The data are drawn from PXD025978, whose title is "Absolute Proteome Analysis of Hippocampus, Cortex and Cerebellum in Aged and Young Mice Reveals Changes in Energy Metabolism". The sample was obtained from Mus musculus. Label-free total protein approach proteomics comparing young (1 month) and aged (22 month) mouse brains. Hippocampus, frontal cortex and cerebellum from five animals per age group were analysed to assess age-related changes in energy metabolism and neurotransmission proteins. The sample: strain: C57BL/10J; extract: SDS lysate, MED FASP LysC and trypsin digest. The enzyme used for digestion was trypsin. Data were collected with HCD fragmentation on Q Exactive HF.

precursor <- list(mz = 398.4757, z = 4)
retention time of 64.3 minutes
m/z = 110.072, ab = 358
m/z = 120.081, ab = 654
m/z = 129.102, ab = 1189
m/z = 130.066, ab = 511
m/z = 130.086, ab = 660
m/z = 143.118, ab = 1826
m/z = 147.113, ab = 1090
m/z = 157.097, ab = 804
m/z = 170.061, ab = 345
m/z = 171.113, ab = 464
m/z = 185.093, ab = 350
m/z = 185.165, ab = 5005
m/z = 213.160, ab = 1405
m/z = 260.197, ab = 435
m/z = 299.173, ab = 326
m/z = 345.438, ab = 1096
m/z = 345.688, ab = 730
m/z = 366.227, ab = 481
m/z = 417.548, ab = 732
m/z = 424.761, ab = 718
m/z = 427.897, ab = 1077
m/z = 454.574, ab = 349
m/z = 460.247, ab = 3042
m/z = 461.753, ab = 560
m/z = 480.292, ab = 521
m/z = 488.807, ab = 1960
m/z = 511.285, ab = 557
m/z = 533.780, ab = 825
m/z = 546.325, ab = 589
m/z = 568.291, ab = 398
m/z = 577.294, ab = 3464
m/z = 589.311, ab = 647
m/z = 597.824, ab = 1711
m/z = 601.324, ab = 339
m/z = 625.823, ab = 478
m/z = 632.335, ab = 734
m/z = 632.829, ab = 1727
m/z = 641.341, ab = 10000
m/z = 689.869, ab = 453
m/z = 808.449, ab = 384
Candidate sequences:
#1 VLPSCDLARRYGLK (prob. 99%)
Molecular formula: C70H119N21O19S
Calculated mass: 1589.8712 Da
Precursor mass error: +1.6 ppm
Explained intensity: 77%
Species: Mus musculus
Measured neutral mass: 1589.874 Da
Residues the ladder does not order: V1-L2, L7-G12
Fragment annotation:
| m/z | ion |
|---|---|
| 147.113 | y1 |
| 260.197 | y2 |
| 488.807 | y8++ |
| 546.325 | y9++ |
| 597.824 | y10++ |
| 641.341 | y11++ |
| 427.897 | y11+++ |
| 689.869 | y12++ |
| 460.247 | y12+++ |
| 345.438 | y12++++ |
| 213.160 | b2 |
| 129.102 | y1-H2O |
| 130.086 | y1-NH3 |
| 480.292 | y8-NH3++ |
| 589.311 | y10-NH3++ |
| 632.335 | y11-H2O++ |
| 632.829 | y11-NH3++ |
| 185.165 | a2 |
| 143.118 | int(GL-CO) |
| 157.097 | int(PS-CO) |
| 171.113 | int(GL) |
| 185.093 | int(PS) |
| 345.688 | y12++++ M+1 |